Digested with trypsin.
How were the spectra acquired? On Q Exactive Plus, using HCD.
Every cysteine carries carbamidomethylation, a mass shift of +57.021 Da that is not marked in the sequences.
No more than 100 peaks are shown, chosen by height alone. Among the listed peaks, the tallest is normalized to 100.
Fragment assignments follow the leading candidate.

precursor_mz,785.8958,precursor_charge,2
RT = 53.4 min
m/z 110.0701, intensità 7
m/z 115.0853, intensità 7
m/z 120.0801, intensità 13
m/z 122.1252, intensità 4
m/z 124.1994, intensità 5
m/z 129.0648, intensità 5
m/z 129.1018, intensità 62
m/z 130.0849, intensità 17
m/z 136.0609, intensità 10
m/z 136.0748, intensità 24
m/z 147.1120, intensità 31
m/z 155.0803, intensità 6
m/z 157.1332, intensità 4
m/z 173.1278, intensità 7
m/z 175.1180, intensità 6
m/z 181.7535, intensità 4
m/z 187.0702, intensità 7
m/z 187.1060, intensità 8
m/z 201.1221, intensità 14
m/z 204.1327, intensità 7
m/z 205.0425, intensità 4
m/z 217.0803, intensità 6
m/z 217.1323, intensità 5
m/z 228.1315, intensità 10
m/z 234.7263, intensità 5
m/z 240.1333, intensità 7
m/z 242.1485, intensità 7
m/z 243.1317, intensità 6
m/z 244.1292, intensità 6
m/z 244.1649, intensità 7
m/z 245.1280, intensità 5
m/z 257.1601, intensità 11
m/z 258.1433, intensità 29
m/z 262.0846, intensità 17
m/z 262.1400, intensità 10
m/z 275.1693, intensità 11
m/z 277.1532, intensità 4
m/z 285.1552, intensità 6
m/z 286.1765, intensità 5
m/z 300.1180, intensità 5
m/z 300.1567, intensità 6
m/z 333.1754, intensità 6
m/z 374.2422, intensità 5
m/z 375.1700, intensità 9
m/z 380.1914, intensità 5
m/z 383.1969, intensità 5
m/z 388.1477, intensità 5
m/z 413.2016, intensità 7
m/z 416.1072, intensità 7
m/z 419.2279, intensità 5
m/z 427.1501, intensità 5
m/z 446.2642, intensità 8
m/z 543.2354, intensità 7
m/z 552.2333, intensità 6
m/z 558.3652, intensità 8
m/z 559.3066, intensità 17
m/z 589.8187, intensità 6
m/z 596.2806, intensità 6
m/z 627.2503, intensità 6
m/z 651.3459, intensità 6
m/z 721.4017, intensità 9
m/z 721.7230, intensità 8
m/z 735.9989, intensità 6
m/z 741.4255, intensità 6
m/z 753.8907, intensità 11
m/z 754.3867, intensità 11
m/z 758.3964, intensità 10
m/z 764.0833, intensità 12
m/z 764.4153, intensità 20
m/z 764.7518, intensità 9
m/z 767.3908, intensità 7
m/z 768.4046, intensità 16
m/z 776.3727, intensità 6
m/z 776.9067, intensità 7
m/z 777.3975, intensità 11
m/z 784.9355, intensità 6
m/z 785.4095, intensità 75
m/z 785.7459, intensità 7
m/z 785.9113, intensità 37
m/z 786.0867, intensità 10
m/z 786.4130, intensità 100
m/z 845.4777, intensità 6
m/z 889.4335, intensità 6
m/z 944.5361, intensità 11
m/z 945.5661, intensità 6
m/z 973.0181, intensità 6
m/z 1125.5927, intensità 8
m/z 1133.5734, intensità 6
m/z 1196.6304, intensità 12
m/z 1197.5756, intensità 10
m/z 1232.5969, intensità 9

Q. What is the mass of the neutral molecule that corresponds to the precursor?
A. The expression (m/z − 1.00728) × 2 evaluates to 1569.777 Da.

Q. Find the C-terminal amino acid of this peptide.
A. K, that is, lysine.

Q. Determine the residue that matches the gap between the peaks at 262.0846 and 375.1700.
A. The match is leucine or isoleucine (L/I): gap 113.0854, residue mass 113.0841.

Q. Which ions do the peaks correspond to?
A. y1 147.1120; y2 275.1693; y3 374.2422; y8 845.4777; y9 944.5361; y11 1196.6304; b2 262.0846; b3 375.1700; b5 627.2503; b11 1197.5756; y1-H2O 129.1018; y1-NH3 130.0849; y2-H2O 257.1601; y2-NH3 258.1433; y11-H2O++ 589.8187; prec-H2O++ 776.9067; prec-NH3++ 777.3975; int. VEA 300.1567; imm H 110.0701

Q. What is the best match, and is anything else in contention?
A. {"M(+15.99)NLN(+0.98)HVEATGLVQK": "98%"}

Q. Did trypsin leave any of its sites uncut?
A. No missed cleavages.

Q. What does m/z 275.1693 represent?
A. Peak at m/z 275.1693, assigned y2: the last 2 residues (QK), charge 1+.